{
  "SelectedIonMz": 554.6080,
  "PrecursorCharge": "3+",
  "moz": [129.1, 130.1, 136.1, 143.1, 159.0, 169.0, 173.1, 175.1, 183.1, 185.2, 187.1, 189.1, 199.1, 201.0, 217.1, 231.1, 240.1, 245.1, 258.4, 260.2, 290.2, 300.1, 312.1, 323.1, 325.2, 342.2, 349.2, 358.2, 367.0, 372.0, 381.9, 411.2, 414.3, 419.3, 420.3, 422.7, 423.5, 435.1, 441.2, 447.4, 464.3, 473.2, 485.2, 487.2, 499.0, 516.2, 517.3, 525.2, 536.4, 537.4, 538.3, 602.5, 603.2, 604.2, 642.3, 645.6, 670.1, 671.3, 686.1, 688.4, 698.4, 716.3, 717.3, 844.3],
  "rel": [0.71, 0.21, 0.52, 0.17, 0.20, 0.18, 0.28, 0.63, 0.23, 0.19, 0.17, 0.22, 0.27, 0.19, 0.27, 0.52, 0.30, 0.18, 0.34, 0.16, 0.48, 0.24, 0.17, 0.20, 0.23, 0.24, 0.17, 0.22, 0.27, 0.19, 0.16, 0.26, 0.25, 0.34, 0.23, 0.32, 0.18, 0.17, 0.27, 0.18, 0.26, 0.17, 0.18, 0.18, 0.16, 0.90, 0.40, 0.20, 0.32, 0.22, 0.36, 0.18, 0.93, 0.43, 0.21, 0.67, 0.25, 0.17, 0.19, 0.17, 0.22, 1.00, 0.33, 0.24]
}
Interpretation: (-nh3)-QFLSETEKLSPEDR
Confidence: 99%
Formula: C72H112N18O27 | Calculated monoisotopic mass: 1660.7944 Da | Mass error: +4.7 ppm | Explained intensity: 42% | Observed mass: 1660.802 Da
Annotation: 716.3 -> y6; 603.2 -> y5; 516.2 -> y4; 645.6 -> y11++; 175.1 -> y1; 231.1 -> a2; 290.2 -> y2; 604.2 -> y5 isotope; 517.3 -> y4 isotope; 419.3 -> y3; 717.3 -> y6 isotope; 422.7 -> y7++; 441.2 -> b4-H2O; 844.3 -> y7; 372.0 -> b3; 602.5 -> y10++; 487.2 -> y8++

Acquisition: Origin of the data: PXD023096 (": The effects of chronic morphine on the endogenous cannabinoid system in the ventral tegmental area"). This one is from Rattus norvegicus. Sample details: strain: Sprague Dawley; material: ventral tegmental area tissue; extract: RIPA lysate, SDS-PAGE in-gel trypsin digest. The instrument in this experiment was Orbitrap Fusion Lumos. Expect fragment mass errors of up to 0.5 m/z.